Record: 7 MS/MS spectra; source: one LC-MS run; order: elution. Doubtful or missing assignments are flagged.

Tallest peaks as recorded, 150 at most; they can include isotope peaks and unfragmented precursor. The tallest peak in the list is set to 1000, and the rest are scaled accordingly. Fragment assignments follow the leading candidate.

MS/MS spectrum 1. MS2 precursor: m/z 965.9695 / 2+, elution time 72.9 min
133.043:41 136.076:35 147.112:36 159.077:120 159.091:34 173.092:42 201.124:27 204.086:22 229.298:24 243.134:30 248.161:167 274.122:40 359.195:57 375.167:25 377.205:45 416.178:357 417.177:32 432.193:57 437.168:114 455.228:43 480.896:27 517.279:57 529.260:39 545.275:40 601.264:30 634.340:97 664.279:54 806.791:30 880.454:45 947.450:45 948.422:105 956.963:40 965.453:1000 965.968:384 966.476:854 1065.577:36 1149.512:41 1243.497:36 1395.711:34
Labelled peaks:
  147.112 y1
  173.092 b2
  248.161 y2
  359.195 y3-H2O
  377.205 y3
  634.340 y6
  956.963 prec-NH3++
  1065.577 y10
  1149.512 b12
  1395.711 y13
Match: TAGSSMNDTGKVFGSLETK at M+1
Confidence: 0.90
PTMs: none; Elemental formula: C80H132N22O31S; Calculated monoisotopic mass: 1928.9150 Da; Bonds covered: 8 of 18

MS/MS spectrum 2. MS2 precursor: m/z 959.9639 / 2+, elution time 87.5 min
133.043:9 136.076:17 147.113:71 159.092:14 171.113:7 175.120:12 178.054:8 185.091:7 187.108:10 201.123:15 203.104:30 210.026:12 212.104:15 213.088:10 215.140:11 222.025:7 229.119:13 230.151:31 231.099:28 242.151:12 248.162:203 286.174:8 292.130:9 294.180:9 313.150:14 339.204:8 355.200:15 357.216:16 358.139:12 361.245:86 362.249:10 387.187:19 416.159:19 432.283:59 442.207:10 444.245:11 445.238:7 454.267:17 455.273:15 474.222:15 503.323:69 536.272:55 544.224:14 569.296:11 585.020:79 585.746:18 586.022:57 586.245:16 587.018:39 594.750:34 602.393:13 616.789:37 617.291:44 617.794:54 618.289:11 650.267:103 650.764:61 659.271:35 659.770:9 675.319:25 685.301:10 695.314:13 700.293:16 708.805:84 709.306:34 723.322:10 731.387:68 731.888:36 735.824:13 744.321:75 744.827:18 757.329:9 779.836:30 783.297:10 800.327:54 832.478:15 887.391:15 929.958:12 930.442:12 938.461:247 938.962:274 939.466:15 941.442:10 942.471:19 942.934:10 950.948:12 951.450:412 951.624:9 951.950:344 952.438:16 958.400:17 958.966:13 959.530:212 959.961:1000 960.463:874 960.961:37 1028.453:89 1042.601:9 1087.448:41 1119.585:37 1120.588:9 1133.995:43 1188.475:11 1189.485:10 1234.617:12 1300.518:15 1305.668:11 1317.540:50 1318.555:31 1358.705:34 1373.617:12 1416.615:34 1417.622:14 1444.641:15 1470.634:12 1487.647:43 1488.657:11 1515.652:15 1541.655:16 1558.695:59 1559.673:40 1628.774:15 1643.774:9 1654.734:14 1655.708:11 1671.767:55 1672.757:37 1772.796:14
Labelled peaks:
  147.113 y1
  171.113 internal-VA
  201.123 internal-EV-CO
  203.104 internal-ET-CO
  213.088 internal-ET-H2O
  215.140 internal-LT
  229.119 internal-EV
  230.151 y2-H2O
  231.099 internal-ET
  242.151 internal-VAA
  248.162 y2
  357.216 internal-AALT
  361.245 y3
  362.249 y3 13C
  432.283 y4
  503.323 y5
  544.224 b10++
  585.746 b11-H2O++
  586.245 b11-H2O++ 13C
  594.750 b11++
  602.393 y6
  650.267 b12-H2O++
  650.764 b12-H2O++ 13C
  659.271 b12++
  659.770 b12++ 13C
  685.301 b6
  700.293 b13-NH3++
  708.805 b13++
  709.306 b13++ 13C
  731.387 y14++
  731.888 y14++ 13C
  735.824 b14-NH3++
  744.321 b14++
  744.827 b14++ 13C
  779.836 b15++
  783.297 b7-NH3
  800.327 b7
  832.478 y8
  950.948 prec-H2O++
  951.450 prec-NH3++
  951.950 prec-NH3++ 13C
  959.961 prec++
  960.463 prec++ 13C
  960.961 prec++ 13C2
  1087.448 b10
  1119.585 y11
  1120.588 y11 13C
  1188.475 b11
  1189.485 b11 13C
  1234.617 y12
  1300.518 b12-NH3
  1305.668 y13
  1317.540 b12
  1318.555 b12 13C
  1416.615 b13
  1417.622 b13 13C
  1470.634 b14-NH3
  1487.647 b14
  1488.657 b14 13C
  1541.655 b15-NH3
  1558.695 b15
  1643.774 a16
  1654.734 b16-NH3
  1671.767 b16
  1672.757 b16 13C
  1772.796 b17
Match: [+43.0058]-NANDRADSAETEVAALTK
Confidence: 0.50
Lower-ranked matches: something else, 0.50

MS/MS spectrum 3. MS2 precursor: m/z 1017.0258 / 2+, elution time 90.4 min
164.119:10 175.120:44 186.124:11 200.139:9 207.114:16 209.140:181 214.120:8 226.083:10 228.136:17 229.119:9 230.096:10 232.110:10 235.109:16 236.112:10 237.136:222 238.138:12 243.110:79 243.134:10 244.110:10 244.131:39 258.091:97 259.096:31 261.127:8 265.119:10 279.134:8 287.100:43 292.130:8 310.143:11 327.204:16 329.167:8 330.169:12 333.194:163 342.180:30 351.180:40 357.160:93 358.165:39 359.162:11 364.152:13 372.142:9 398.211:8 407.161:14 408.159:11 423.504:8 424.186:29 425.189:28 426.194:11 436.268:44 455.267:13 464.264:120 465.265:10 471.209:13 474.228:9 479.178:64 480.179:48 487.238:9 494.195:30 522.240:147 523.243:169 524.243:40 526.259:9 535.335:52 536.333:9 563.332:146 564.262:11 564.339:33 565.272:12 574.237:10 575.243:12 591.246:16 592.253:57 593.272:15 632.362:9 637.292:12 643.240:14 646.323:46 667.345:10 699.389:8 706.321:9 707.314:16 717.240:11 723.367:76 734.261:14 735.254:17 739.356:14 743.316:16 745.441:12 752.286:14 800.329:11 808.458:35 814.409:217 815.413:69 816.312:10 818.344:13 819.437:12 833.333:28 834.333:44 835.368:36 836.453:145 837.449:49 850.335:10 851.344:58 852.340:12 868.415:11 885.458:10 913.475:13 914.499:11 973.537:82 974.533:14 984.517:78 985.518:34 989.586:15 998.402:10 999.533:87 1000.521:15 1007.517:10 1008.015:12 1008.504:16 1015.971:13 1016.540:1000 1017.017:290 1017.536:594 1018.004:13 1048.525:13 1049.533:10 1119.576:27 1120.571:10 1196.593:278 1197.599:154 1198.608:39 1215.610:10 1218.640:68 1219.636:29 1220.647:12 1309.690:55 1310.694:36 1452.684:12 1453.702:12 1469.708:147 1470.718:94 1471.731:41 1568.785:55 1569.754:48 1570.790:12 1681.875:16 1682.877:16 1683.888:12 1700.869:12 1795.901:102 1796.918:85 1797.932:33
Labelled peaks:
  175.120 y1
  186.124 internal-VN-CO
  200.139 internal-NL-CO
  209.140 a2
  214.120 internal-VN
  228.136 internal-NL
  237.136 b2
  238.138 b2 13C
  327.204 internal-VNL
  333.194 y3
  351.180 b3
  436.268 a4
  464.264 b4
  465.265 b4 13C
  487.238 internal-NLVC[+57.0215]
  535.335 a5
  563.332 b5
  564.339 b5 13C
  646.323 y6
  723.367 b6
  808.458 a7
  814.409 y8
  815.413 y8 13C
  819.437 b7-NH3
  836.453 b7
  837.449 b7 13C
  913.475 y9
  984.517 y10
  985.518 y10 13C
  1007.517 prec-H2O++
  1008.015 prec-H2O++ 13C
  1048.525 b9
  1049.533 b9 13C
  1119.576 b10
  1120.571 b10 13C
  1196.593 y12
  1197.599 y12 13C
  1198.608 y12 13C2
  1218.640 b11
  1219.636 b11 13C
  1220.647 b11 13C2
  1309.690 y13
  1310.694 y13 13C
  1452.684 y14-NH3
  1469.708 y14
  1470.718 y14 13C
  1471.731 y14 13C2
  1568.785 y15
  1681.875 y16
  1682.877 y16 13C
  1683.888 y16 13C2
  1795.901 y17
  1796.918 y17 13C
  1797.932 y17 13C2
Match: HVNLVC[+57.0215]LPDAVPAPTDGTR at M+1
Confidence: 0.99
PTMs: carbamidomethylation on C6; Elemental formula: C87H142N26O28S; Calculated monoisotopic mass: 2031.0208 Da; Bonds covered: 12 of 18

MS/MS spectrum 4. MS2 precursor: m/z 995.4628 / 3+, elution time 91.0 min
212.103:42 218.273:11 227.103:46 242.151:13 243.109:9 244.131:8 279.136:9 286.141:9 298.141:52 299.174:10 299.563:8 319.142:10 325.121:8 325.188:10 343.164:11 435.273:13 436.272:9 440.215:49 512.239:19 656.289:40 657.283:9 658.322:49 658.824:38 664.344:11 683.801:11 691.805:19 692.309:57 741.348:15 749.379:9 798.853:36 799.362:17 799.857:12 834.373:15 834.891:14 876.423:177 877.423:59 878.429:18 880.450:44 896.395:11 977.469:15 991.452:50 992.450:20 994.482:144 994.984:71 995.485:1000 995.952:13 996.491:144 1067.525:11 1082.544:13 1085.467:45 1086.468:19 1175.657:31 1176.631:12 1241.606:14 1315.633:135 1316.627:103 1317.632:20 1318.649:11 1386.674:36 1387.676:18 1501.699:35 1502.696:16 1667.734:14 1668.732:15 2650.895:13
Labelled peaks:
  212.103 internal-NP
  227.103 internal-PE
  286.141 internal-AVD
  298.141 b3-H2O
  325.188 internal-PNL
  343.164 internal-NLD
  435.273 y3
  440.215 internal-PNLD
  512.239 internal-PEAVD
  656.289 b12++
  658.322 y11++
  658.824 y11++ 13C
  664.344 y5
  691.805 b13++
  692.309 b13++ 13C
  741.348 b14++
  798.853 b15++
  799.362 b15++ 13C
  799.857 b15++ 13C2
  834.373 b16++
  876.423 y7
  877.423 y7 13C
  878.429 y7 13C2
  991.452 y8
  992.450 y8 13C
  1085.467 b10
  1086.468 b10 13C
  1315.633 y11
  1316.627 y11 13C
  1317.632 y11 13C2
  1386.674 y12
  1387.676 y12 13C
  1501.699 y13
  1502.696 y13 13C
  1667.734 b16
  1668.732 b16 13C
Match: LSDGHKSDMNPEAVDAPNLDPDNDFIR at M+2
Confidence: 0.90
PTMs: none; Elemental formula: C125H192N36O47S; Calculated monoisotopic mass: 2981.3461 Da; Bonds covered: 10 of 26

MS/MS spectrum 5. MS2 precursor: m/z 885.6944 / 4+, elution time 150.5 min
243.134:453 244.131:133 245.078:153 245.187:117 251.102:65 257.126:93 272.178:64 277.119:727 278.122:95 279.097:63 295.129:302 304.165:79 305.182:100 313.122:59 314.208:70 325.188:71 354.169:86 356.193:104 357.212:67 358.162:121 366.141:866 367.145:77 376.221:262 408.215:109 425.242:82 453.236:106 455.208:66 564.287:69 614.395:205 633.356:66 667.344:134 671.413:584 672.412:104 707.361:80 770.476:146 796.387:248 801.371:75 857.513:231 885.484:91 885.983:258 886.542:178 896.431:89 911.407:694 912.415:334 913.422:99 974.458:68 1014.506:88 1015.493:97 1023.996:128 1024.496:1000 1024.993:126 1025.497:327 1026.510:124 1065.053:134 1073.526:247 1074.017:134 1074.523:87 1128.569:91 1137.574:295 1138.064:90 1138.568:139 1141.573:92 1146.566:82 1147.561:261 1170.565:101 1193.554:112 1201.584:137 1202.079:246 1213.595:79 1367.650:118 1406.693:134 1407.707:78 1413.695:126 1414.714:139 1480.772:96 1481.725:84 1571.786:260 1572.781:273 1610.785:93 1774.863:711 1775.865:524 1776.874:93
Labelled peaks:
  244.131 y5-NH3++
  245.078 b2
  305.182 y3
  356.193 internal-VQQ
  358.162 b3
  376.221 y4
  667.344 y6
  796.387 y7
  911.407 y8
  912.415 y8 13C
  913.422 y8 13C2
  974.458 b16++
  1015.493 b17-NH3++
  1023.996 b17++
  1024.496 y9
  1025.497 y9 13C
  1073.526 b18++
  1137.574 y10
  1138.568 y10 13C
  1201.584 b20++
  1202.079 b20++ 13C
Match: EDIFKENLDELDNSREVVQQLIDEYQAASK at M+1
Confidence: 0.90
PTMs: none; Elemental formula: C152H240N40O57; Calculated monoisotopic mass: 3537.7111 Da; Bonds covered: 12 of 29

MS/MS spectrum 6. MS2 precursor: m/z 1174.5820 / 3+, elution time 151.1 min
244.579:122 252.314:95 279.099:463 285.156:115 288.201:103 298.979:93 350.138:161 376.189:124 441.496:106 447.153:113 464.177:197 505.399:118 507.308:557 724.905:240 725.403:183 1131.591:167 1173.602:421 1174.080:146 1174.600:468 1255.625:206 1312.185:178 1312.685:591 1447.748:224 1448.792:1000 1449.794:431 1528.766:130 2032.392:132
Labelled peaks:
  279.099 b2
  350.138 b3
  447.153 b4-NH3
  464.177 b4
  507.308 y4
  724.905 y12++
  725.403 y12++ 13C
  1448.792 y12
  1449.794 y12 13C
  1528.766 y26++
Match: YDANYDGVIQMSELAQC[+57.0215]LPLEENFLVGFRK at M+2
Confidence: 0.40
Lower-ranked matches: YDANYDGVIQ[+0.9840]MSELAQC[+57.0215]LPLEENFLVGFRK at M+1, 0.10; YDANYDGVIQMSELAQ[+0.9840]C[+57.0215]LPLEENFLVGFRK at M+1, 0.10; something else, 0.40
The extra dalton could be deamidation or an isotope peak.

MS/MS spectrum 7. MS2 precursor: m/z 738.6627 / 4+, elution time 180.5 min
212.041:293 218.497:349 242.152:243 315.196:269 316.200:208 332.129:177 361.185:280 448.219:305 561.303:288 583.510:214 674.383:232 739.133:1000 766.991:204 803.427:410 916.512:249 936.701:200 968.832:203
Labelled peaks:
  242.152 b2
  361.185 y3
  448.219 y4
  561.303 y5
  674.383 y6
  803.427 y7
  916.512 y8
Match: QIGEIEEDLRDGVLLLQLLEIISGER at M+1
Confidence: 0.85
Lower-ranked matches: something else, 0.15
PTMs: none; Elemental formula: C129H220N34O44; Calculated monoisotopic mass: 2949.6023 Da; Bonds covered: 7 of 25

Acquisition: Sample origin: Nematostella vectensis. Three female polyps per tube frozen in liquid nitrogen, lysed in 8 M urea/400 mM ammonium bicarbonate, centrifuged, BCA assay; 10 µg protein analysed by LC-MS/MS on Q Exactive Plus, label-free quantification, technical triplicates. Sample conditions: material: whole polyps (3 females pooled); strain: North Carolina population; treatment: control (20 °C, normal conditions). The enzyme used for digestion was trypsin. Precursor fragmentation: HCD.